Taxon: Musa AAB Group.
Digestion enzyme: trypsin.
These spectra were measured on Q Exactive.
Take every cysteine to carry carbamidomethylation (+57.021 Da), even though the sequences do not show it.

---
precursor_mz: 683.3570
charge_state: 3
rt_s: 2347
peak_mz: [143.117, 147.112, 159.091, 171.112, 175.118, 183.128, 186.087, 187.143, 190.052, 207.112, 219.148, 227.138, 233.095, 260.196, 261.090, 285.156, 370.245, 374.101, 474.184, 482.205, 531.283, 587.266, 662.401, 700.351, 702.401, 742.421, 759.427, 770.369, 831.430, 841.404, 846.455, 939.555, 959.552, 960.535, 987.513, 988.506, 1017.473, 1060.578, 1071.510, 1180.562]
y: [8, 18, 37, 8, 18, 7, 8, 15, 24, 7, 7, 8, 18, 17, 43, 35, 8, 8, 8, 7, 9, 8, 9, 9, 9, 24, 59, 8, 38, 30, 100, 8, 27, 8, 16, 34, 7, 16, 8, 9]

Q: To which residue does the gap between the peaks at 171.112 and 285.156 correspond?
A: The gap is 114.044, which matches asparagine (N), residue mass 114.043.

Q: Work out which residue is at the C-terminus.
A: Lysine (K).

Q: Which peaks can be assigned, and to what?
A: 147.11 y1 | 260.20 y2 | 187.14 y3++ | 702.40 y6 | 759.43 y7 | 846.46 y8 | 959.55 y9 | 1060.58 y10 | 171.11 b2 | 285.16 b3 | 770.37 b8 | 841.40 b9 | 1071.51 b11-H2O | 143.12 a2 | 186.09 AN internal

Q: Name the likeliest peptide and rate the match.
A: {"VANIEEGGAFTISGAEEILK": "99%"}

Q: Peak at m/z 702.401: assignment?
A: m/z 702.401 corresponds to y6, i.e. the last 6 residues (AEEILK), charge 1+.

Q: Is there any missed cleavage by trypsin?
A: No missed sites.